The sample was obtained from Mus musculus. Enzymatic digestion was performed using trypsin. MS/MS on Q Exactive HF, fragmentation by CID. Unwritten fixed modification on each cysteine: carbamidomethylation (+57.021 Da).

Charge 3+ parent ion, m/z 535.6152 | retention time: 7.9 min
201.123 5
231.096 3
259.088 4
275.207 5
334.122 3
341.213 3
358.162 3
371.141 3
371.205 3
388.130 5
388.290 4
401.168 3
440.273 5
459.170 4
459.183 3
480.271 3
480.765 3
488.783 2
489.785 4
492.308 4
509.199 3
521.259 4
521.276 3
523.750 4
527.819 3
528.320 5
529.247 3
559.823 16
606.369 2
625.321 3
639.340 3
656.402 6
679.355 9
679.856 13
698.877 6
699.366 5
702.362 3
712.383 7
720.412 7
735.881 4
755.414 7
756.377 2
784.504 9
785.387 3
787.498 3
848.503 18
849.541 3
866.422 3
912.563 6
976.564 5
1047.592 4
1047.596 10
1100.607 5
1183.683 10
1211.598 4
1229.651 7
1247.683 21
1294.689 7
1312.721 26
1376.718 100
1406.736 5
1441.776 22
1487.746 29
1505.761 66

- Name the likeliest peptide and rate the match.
  VEEEAAQKNM(ox)ALKK
Posterior probability: 99%
Runners-up: none

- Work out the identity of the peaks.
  {"275.207": "y(2)", "388.290": "y(3)", "606.369": "y(5)", "720.412": "y(6)", "848.503": "y(7)", "976.564": "y(8)", "488.783": "y(8) 2+", "1047.596": "y(9)", "559.823": "y(10) 2+", "1247.683": "y(11)", "1376.718": "y(12)", "1505.761": "y(13)", "358.162": "b(3)", "784.504": "y(7)-CH4SO", "912.563": "y(8)-CH4SO", "480.271": "y(8)-NH3 2+", "527.819": "y(10)-CH4SO 2+", "1183.683": "y(11)-CH4SO", "1229.651": "y(11)-H2O", "1312.721": "y(12)-CH4SO", "679.856": "y(12)-H2O 2+", "1441.776": "y(13)-CH4SO", "1487.746": "y(13)-H2O", "201.123": "a(2)", "371.205": "int. QKN", "401.168": "int. EEAA", "459.170": "int. EEEA"}

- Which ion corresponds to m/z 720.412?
  At m/z 720.412 the ion is y(6), which denotes the last 6 residues (NMALKK), charge 1+.